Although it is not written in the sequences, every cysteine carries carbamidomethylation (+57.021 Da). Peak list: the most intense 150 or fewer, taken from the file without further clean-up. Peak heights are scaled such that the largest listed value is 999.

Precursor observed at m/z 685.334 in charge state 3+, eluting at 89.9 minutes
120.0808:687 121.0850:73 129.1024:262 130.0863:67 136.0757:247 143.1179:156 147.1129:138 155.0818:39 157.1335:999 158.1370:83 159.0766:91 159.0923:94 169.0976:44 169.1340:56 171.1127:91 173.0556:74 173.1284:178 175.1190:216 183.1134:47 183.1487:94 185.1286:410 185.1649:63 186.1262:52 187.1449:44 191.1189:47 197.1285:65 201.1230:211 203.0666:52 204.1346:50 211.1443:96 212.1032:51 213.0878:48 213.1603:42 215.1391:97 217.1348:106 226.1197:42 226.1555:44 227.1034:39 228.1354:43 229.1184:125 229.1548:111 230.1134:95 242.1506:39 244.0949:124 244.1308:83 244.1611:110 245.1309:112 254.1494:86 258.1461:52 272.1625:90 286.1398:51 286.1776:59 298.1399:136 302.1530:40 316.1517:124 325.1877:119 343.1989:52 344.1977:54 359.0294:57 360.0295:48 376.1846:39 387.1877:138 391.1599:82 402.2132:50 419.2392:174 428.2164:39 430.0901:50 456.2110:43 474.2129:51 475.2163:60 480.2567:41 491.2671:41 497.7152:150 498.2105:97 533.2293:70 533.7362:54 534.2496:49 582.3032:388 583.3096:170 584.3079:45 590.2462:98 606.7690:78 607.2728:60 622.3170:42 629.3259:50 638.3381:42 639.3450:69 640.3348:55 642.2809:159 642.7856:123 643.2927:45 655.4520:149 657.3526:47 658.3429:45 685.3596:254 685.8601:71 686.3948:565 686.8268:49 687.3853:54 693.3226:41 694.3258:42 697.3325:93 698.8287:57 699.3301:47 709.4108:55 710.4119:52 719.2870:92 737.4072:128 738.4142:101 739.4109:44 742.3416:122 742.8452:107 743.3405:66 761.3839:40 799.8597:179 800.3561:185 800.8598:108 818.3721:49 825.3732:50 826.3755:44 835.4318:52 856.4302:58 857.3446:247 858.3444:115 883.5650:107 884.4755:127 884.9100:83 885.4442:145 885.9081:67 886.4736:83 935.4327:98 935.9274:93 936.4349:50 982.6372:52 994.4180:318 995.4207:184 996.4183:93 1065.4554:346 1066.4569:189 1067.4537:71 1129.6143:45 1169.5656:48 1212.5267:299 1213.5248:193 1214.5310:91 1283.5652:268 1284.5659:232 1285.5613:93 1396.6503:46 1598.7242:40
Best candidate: ALTGIDSLAFAHCDYPFR (confidence 99%)
Bonds covered: 14 of 17; Source protein: L-type lectin-like domain-containing protein (SEUCBS140593_002641, A0ABP0B8Z7); Protein positions: 161-178; Neutral mass: 2052.980 Da
Marked peaks:
| m/z | ion |
|---|---|
| 175.1190 | y1 +R |
| 419.2392 | y3 +PF |
| 582.3032 | y4 +Y |
| 697.3325 | y5 +D |
| 994.4180 | y7 +HC |
| 497.7152 | y7++ |
| 1065.4554 | y8 +A |
| 533.2293 | y8++ |
| 1212.5267 | y9 +F |
| 606.7690 | y9++ |
| 1283.5652 | y10 +A |
| 642.2809 | y10++ |
| 1396.6503 | y11 +L |
| 698.8287 | y11++ |
| 742.3416 | y12++ +S |
| 1598.7242 | y13 +D |
| 799.8597 | y13++ |
| 884.9100 | y15++ +GI |
| 935.4327 | y16++ +T |
| 185.1286 | b2 +AL |
| 286.1776 | b3 +T |
| 343.1989 | b4 +G |
| 658.3429 | b7 +IDS |
| 818.3721 | b15++ |
| 402.2132 | y3-NH3 |
| 325.1877 | b4-H2O |
| 640.3348 | b7-H2O |
| 157.1335 | a2 |
| 143.1179 | internal-GI-CO |
| 159.0766 | internal-TG |
| 171.1127 | internal-GI |
| 173.1284 | internal-SL-CO |
| 183.1134 | internal-SL-H2O |
| 187.1449 | internal-LT-CO |
| 197.1285 | internal-LT-H2O |
| 201.1230 | internal-SL |
| 203.0666 | internal-DS |
| 215.1391 | internal-LT |
| 217.1348 | internal-PF-CO |
| 229.1184 | internal-ID |
| 245.1309 | internal-PF |
| 254.1494 | internal-LTG-H2O |
| 272.1625 | internal-LTG |
| 286.1398 | internal-GID |
| 298.1399 | internal-IDS-H2O |
| 316.1517 | internal-IDS |
| 387.1877 | internal-TGID |
| 120.0808 | imm. F |
| 136.0757 | imm. Y |
| 121.0850 | imm. F 13C |
| 158.1370 | a2 13C |
| 533.7362 | y8++ 13C |
| 583.3096 | y4 13C |
| 584.3079 | y4 13C2 |
| 607.2728 | y9++ 13C |
| 642.7856 | y10++ 13C |
| 643.2927 | y10++ 13C2 |
| 699.3301 | y11++ 13C |
| 742.8452 | y12++ 13C |
| 743.3405 | y12++ 13C2 |
| 800.3561 | y13++ 13C |
| 800.8598 | y13++ 13C2 |
| 935.9274 | y16++ 13C |
| 936.4349 | y16++ 13C2 |
| 995.4207 | y7 13C |
| 996.4183 | y7 13C2 |
| 1066.4569 | y8 13C |
| 1067.4537 | y8 13C2 |
| 1213.5248 | y9 13C |
| 1214.5310 | y9 13C2 |
| 1284.5659 | y10 13C |
| 1285.5613 | y10 13C2 |
Probable second peptide in the scan: NNRPGVVFPFVMAM[Oxidation]VGDGK, charge 3, m/z 684.35; its peaks: y1 147.1129, y2 204.1346, y4 376.1846, b6 638.3381, y7 693.3226, b7 737.4072, b8 884.4755

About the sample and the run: The origin of the sample is Sporothrix sp. For digestion, trypsin was used. Data were collected with HCD fragmentation on Orbitrap Exploris 480.